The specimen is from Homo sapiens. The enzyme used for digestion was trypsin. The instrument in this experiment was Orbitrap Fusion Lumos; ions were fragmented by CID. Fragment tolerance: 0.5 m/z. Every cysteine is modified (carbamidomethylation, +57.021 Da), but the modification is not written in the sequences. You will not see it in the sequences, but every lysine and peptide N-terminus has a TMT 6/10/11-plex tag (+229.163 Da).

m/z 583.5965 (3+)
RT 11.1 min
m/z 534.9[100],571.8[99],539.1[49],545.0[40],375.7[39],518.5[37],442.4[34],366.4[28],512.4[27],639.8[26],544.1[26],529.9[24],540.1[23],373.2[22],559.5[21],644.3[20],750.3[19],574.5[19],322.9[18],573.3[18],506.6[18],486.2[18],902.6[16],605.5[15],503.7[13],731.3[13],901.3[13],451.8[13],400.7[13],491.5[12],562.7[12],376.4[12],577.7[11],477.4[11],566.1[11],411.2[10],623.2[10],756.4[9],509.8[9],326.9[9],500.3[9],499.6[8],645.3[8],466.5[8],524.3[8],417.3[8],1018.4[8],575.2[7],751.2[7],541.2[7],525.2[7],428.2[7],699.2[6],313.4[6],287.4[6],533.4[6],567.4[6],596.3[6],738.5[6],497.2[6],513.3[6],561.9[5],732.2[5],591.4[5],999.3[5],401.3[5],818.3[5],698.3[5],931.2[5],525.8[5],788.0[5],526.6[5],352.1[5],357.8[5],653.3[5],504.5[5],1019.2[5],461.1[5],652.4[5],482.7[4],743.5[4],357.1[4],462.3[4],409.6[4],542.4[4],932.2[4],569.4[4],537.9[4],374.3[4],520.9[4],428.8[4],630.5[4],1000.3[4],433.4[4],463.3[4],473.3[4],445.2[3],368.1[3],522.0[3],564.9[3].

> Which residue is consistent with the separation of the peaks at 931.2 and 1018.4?
Here the gap is 87.2, a match for serine (S) with its residue mass of 87.0.

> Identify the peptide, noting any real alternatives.
  SGAQASST[Phospho]PLS[Phospho]PTR | strong, 90%
  SGAQASS[Phospho]TPLS[Phospho]PTR | very weak, 5%
Localization is not certain.

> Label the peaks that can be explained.
373.2 y3; 375.7 y6++; 400.7 b7-H2O++; 445.2 b3; 466.5 y7++; 509.8 y8++; 540.1 y4; 541.2 y4 13C; 573.3 b4; 577.7 precursor-H2O+++; 605.5 b10++; 644.3 b5; 645.3 b5 13C; 652.4 y6-H3PO4; 653.3 y5; 731.3 b6; 750.3 y6; 751.2 y6 13C; 818.3 b7; 931.2 y7; 1018.4 y8; 1019.2 y8 13C

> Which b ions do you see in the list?
b3, b4, b5, b6, b7 and b10.

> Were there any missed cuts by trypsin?
Zero missed sites.

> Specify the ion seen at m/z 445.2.
At m/z 445.2: b3, corresponding to the first 3 residues (SGA), charge 1+.

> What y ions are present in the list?
y3, y4, y5, y6, y7 and y8.